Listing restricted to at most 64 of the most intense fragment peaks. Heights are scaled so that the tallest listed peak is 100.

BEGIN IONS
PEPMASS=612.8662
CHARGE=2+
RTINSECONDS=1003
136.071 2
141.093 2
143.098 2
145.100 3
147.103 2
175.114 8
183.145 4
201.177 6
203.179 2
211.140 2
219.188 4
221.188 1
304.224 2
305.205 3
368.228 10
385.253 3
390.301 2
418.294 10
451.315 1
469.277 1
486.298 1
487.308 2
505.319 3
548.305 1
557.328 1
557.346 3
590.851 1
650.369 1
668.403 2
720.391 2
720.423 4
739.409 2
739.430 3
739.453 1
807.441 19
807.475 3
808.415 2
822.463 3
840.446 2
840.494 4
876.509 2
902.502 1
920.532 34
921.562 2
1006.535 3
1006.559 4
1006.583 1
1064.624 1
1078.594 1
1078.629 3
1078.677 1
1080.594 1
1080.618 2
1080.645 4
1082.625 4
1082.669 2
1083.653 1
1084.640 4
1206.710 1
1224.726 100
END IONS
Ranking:
1. (+304.21)-LSYATPIR | confident
Theoretical neutral mass: 1223.7181 Da | Error: -0.2 ppm | Intensity explained: 24% | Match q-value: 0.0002 | Taxon: Arachis hypogaea
Peak assignments:
175.11,y1
368.23,y3-NH3
385.25,y3
390.30,a1
418.29,b1
469.28,y4-NH3
486.30,y4
487.31,b2-H2O
505.32,b2
557.35,y5
650.37,b3-H2O
668.40,b3
720.39,y6
739.43,b4
807.44,y7
822.46,b5-H2O

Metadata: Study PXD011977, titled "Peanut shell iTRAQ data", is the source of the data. Species sampled: Arachis hypogaea. Sample conditions: run type: fraction series; material: shell; extract: high-pH reversed-phase peptide fraction; itraq channels: mixed treatment conditions. Peptides were produced with trypsin as the protease. Instrument = TripleTOF 5600.